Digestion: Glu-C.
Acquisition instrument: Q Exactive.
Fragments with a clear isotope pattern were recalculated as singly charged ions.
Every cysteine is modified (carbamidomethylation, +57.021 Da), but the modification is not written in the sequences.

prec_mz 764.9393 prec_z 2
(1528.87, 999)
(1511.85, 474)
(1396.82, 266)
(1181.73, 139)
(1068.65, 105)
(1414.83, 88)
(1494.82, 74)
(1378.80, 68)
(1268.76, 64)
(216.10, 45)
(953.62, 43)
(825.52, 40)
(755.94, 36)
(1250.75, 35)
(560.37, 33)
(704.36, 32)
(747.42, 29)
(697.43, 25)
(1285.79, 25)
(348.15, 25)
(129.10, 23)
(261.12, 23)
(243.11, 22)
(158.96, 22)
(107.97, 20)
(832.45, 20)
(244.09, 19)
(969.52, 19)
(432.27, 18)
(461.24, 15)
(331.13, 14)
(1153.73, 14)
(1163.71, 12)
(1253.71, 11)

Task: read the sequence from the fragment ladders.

The precursor sits at m/z 764.9393 with charge 2+, so the neutral mass is 1527.864 Da.

Series: y; read from: C-terminus; start: water plus a proton (19.018):
y2 261.12: +242.10 = possibly N + Q (order not shown)
y3 348.15: +87.03 = S
y4 461.24: +113.09 = L/I
y6 704.36: +243.12 = possibly D + K, or G + W, or R + S (order not shown)
y7 832.45: +128.09 = K
y8 969.52: +137.07 = H
y10 1253.71: +284.19 = possibly K + R (order not shown)
Final y -> MH+: 275.16 = possibly F + K (order not shown)

Here is the b series, read from the N-terminus and starting from a proton (1.007):
b(n) 432.27: +431.26 = an unread stretch
b(n) 560.37: +128.10 = K
b(n) 697.43: +137.06 = H
b(n) 825.52: +128.09 = K
b(n) 953.62: +128.10 = K
b(n) 1068.65: +115.03 = D
b(n) 1181.73: +113.08 = L/I
b(n) 1268.76: +87.03 = S
b(n) 1396.82: +128.06 = Q
Mass difference, last b ion to MH+ minus H2O: 114.04 = N

From b 432.27, y 1253.71 and the neutral mass: 156.10 = R

Sequence with mass gaps: [gap 275.16]RKHKKDLSQN. Read L as L or I.

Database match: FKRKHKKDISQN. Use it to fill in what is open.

Gap 275.16 -> FK (275.163)
Total: 1527.863 Da calculated, 1527.864 Da from the precursor.

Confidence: high, 99%
Identified fragments: 243.11 y2-H2O; 244.09 y2-NH3; 261.12 y2; 331.13 y3-NH3; 348.15 y3; 432.27 b3; 461.24 y4; 560.37 b4; 697.43 b5; 704.36 y6; 755.94 prec-H2O^2+; 825.52 b6; 832.45 y7; 953.62 b7; 969.52 y8; 1068.65 b8; 1153.73 a9; 1163.71 b9-H2O; 1181.73 b9; 1250.75 b10-H2O; 1253.71 y10; 1268.76 b10; 1378.80 b11-H2O; 1396.82 b11; 1528.87 prec